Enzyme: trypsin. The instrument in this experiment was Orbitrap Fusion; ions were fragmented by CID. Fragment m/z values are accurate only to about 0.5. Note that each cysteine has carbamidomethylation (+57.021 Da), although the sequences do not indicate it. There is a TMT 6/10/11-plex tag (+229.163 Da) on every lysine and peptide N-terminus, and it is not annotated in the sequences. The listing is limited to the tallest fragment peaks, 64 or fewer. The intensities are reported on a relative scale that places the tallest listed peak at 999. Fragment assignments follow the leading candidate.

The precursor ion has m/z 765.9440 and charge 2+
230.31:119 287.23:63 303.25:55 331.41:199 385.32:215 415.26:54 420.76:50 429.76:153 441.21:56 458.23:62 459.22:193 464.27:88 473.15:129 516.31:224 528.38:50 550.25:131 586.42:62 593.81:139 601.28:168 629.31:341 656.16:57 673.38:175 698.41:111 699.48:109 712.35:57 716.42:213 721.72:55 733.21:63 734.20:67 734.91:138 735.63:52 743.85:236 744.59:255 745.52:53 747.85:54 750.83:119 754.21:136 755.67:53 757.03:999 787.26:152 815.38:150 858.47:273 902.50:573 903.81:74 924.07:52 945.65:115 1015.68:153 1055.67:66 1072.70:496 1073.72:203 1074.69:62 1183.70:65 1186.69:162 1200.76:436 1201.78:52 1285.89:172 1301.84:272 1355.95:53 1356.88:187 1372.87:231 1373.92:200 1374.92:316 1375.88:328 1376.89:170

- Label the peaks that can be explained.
  303.25 → a1
331.41 → b1
458.23 → y4
459.22 → b2
516.31 → b3
586.42 → y5
601.28 → a4 or y12^2+
629.31 → b4
673.38 → y6
698.41 → b5-H2O
716.42 → b5
744.59 → y7
745.52 → y7 M+1
757.03 → parent-H2O^2+
787.26 → b6
815.38 → y8
858.47 → b7
902.50 → y9
945.65 → b8
1015.68 → y10
1072.70 → y11
1183.70 → y12-NH3
1186.69 → b10
1200.76 → y12
1201.78 → y12 M+1
1285.89 → b11
1356.88 → b12

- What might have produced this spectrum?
  1) TQGLSAASQLVAR | 99%

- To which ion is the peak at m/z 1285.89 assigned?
  The peak at m/z 1285.89 is b11: the first 11 residues (TQGLSAASQLV), charge 1+.

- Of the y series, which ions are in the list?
  y4, y5, y6, y7, y8, y9, y10, y11 and y12.